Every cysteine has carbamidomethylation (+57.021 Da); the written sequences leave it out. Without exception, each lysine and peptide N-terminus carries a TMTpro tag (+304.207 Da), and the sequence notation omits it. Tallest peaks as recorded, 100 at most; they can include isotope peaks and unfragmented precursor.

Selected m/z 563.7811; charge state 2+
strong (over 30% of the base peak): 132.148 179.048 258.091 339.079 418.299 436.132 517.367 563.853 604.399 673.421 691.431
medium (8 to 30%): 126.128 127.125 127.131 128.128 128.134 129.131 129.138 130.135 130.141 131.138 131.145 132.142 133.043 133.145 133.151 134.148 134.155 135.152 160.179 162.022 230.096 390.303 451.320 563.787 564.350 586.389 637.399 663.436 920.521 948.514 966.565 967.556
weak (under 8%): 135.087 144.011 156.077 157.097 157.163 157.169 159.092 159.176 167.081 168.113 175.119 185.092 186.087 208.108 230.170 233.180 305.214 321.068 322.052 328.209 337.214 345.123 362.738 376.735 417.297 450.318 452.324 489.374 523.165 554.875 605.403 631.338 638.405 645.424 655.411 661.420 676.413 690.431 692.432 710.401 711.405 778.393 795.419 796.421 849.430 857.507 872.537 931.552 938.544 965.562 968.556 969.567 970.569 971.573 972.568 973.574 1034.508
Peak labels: 126.128 [reporter], 127.125 [reporter], 127.131 [reporter], 128.128 [reporter], 128.134 [reporter], 129.131 [reporter], 129.138 [reporter], 130.135 [reporter], 130.141 [reporter], 131.138 [reporter], 131.145 [reporter], 132.142 [reporter], 132.148 [reporter], 133.043 [C(cam) immonium], 133.145 [reporter], 133.151 [reporter], 134.148 [reporter], 134.155 [reporter], 135.152 [reporter], 157.097 [internal SP-CO], 167.081 [internal SP-H2O], 179.048 [y1+], 185.092 [internal SP], 230.096 [internal PC-CO], 258.091 [internal PC], 305.214 [intact tag], 321.068 [y2-H2O+], 339.079 [y2+], 345.123 [internal SPC], 390.303 [a1+], 418.299 [b1+], 436.132 [y3+], 489.374 [a2+], 517.367 [b2+], 523.165 [y4+], 586.389 [b3-H2O+], 604.399 [b3+], 605.403 [b3+ iso1], 663.436 [a4+], 673.421 [b4-H2O+], 691.431 [b4+], 692.432 [b4+ iso1], 920.521 [a6+], 948.514 [b6+]
Peptide call: LVSSPCC
Confidence: very strong, 99%
Modifications: only the fixed ones; Elemental formula: C40[13C]7H80N10[15N]2O15S2; Calculated mass: 1125.5483 Da; Cleavages seen: 6 of 6; Protein match: Heat shock protein HSP 90-beta (Hsp90ab1, P11499); Residues: 584-590; Taxon: Mus musculus; Neutral mass: 1125.548 Da; Specificity: one end was not made by the enzyme; Residues the ladder does not order: none

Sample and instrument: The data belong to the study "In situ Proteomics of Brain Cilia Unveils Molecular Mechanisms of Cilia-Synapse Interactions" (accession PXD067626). The sample was prepared from Mus musculus. The digesting enzyme was trypsin. The peptide ions were fragmented by HCD.